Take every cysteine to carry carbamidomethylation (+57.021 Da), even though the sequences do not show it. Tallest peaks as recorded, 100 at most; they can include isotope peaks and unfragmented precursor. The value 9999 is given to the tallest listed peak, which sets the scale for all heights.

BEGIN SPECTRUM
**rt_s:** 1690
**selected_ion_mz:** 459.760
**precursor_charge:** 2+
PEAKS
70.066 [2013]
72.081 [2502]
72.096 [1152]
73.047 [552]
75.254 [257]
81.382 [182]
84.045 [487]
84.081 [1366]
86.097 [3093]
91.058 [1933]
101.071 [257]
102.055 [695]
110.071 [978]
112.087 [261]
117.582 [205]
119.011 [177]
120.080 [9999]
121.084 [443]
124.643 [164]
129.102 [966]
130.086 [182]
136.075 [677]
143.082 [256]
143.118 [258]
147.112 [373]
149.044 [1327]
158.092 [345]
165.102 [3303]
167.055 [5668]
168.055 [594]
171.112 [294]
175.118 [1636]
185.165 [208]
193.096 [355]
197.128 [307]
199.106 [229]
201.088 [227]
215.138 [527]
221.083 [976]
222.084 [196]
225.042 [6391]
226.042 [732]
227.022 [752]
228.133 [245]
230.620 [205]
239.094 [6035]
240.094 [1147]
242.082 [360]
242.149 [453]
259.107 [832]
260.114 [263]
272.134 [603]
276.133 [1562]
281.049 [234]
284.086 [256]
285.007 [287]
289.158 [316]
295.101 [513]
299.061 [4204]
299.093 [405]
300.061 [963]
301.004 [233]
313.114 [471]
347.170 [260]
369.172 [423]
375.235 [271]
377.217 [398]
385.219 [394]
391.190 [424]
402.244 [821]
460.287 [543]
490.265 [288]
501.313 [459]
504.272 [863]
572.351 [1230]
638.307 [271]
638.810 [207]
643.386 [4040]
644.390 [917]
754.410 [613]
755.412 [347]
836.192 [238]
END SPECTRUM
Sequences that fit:
  FQAAVINR (confidence 99%)
Mods: none
Explained intensity: 37%
Cleavages seen: 6 of 7
Species: Nitrospira moscoviensis
Residues the ladder does not order: F1-Q2
Peaks accounted for: immonium V at 72.08; immonium Q-NH3 at 84.05; immonium L/I at 86.10; immonium Q at 101.07; immonium R-NH3 at 112.09; immonium F at 120.08; immonium F 13C at 121.08; y1-NH3 at 158.09; y1 at 175.12; internal AAV at 242.15; b2-NH3 at 259.11; y2-NH3 at 272.13; b2 at 276.13; y2 at 289.16; b3 at 347.17; y3-NH3 at 385.22; y3 at 402.24; y4 at 501.31; y5 at 572.35; y6 at 643.39; y6 13C at 644.39; y7-NH3 at 754.41; y7-NH3 13C at 755.41

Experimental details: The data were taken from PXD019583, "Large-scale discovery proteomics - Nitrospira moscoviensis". The specimen is from Nitrospira moscoviensis. Soluble proteins: bead/sonication lysis, TCA precipitation, urea, DTT/IAM, trypsin, high pH RP fractionation (8 fractions). Membranes: French press, ultracentrifugation, DDM solubilisation, LysC/trypsin/chymotrypsin digests, Oasis HLB. Nano-LC DDA on Q Exactive Plus, duplicate injections. Conditions of this sample: run type: fraction series; strain: M-1; genome: NZ_CP011801.1; material: cells; medium: NOB mineral salts medium with nitrite; setting: membrane bioreactor, steady state; extract: soluble protein fraction, high pH reversed-phase fractionated; fraction: high pH fraction 8. The proteins had been digested by trypsin.